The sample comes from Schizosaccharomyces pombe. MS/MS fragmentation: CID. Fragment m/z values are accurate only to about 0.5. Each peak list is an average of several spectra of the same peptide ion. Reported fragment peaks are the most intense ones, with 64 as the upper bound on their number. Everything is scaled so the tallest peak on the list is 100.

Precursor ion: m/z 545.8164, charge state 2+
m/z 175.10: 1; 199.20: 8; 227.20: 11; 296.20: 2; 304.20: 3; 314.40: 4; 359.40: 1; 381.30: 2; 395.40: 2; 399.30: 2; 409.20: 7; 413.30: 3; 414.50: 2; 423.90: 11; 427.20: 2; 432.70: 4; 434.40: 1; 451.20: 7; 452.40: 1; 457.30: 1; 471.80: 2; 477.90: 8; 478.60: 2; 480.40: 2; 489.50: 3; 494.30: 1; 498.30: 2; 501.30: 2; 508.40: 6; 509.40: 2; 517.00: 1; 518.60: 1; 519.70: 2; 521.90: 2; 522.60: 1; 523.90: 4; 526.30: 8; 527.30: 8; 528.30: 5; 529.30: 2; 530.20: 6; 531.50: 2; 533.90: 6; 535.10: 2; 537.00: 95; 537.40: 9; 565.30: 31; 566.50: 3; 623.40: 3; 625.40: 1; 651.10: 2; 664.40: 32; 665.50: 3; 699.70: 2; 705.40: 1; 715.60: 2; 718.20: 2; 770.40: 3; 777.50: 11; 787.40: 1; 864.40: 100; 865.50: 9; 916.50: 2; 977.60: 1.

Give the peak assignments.
304.20 [y2 +ER]; 451.20 [y3 +F]; 565.30 [y4 +N]; 664.40 [y5 +V]; 777.50 [y6 +L]; 864.40 [y7 +S]; 489.50 [y8^2 +L]; 227.20 [b2 +LL]; 314.40 [b3 +S]; 526.30 [b5 +LV]; 916.50 [b8 +NFE]; 423.90 [y7-18^2]; 296.20 [b3-18]; 409.20 [b4-18]; 508.40 [b5-18]; 623.40 [b6-17]; 770.40 [b7-17]; 199.20 [a2]; 537.00 [p-18^2]; 452.40 [y3+i]; 509.40 [b5-18+i]; 665.50 [y5+i]; 865.50 [y7+i]

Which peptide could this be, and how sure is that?
LLSLVNFER - 99%

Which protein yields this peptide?
GID complex subunit 8 (gid8, Q10446), residues 209 to 217.